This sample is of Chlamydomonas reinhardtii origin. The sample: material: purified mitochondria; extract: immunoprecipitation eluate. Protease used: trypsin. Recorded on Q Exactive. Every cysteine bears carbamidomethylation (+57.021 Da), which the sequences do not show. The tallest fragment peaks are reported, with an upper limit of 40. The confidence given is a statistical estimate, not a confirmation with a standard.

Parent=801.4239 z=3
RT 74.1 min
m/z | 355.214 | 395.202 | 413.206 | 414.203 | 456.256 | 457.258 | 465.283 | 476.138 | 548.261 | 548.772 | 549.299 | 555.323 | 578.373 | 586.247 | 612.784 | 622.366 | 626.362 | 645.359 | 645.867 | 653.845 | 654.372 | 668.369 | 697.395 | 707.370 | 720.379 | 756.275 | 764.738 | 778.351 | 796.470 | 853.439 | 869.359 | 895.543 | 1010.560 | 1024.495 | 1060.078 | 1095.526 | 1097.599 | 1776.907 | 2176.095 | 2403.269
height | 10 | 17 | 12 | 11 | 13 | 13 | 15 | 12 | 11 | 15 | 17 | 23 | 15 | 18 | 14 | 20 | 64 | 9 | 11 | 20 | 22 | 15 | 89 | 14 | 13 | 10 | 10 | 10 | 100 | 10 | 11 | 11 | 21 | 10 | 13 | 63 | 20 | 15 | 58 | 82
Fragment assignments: {"796.470": "y8", "697.395": "y7", "626.362": "y6", "1095.526": "b12", "2176.095": "y23", "555.323": "y5", "654.372": "y13++", "1010.560": "y10", "1097.599": "y11", "549.299": "y11++", "1776.907": "b19", "720.379": "b7-H2O", "456.256": "y4", "413.206": "PLSD internal", "895.543": "y9", "645.867": "y13-NH3++", "1024.495": "b11", "355.214": "y3", "645.359": "y13-H2O++"}
Leading candidate: LLGPELDGN[Deamidated]GGAPLSDVVAAVTAHK
Conf.: 80%
Also possible: something else [20%]